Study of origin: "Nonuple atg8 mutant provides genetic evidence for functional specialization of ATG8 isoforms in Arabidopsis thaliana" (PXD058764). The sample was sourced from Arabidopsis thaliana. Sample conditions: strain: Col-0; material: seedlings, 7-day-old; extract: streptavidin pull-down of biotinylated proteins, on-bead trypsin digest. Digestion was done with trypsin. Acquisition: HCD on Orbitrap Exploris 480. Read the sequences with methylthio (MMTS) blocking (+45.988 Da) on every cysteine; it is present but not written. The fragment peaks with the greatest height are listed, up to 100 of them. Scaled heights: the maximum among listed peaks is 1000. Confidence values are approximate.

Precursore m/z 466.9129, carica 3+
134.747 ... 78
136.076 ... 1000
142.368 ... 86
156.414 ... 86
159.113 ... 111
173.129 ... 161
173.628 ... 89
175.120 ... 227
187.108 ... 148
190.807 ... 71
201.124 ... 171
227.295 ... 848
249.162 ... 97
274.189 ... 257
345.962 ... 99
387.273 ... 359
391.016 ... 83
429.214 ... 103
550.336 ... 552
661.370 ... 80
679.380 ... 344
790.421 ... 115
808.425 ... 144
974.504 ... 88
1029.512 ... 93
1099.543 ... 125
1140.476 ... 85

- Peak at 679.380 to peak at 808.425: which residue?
  A difference of 129.045 is observed; it matches glutamate (E), residue mass 129.043.

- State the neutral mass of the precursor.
  Result 1397.717 Da; calc: (m/z − 1.00728) × 3.

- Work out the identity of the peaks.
  175.120 (y1 +R), 274.189 (y2 +V), 387.273 (y3 +I), 550.336 (y4 +Y), 679.380 (y5 +E), 808.425 (y6 +E), 1099.543 (y9 +AGY), 187.108 (b2 +VS), 661.370 (y5-H2O), 790.421 (y6-H2O), 159.113 (a2), 173.129 (int(SL-CO)), 201.124 (int(SL)), 136.076 (Y immonium)

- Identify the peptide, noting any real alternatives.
  VSLAGYEEYIVR
Confidence: very high, 99%

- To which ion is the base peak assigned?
  It is Y immonium at m/z 136.076: the immonium ion of tyrosine.

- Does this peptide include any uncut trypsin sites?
  No missed sites.

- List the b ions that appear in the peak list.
  b2.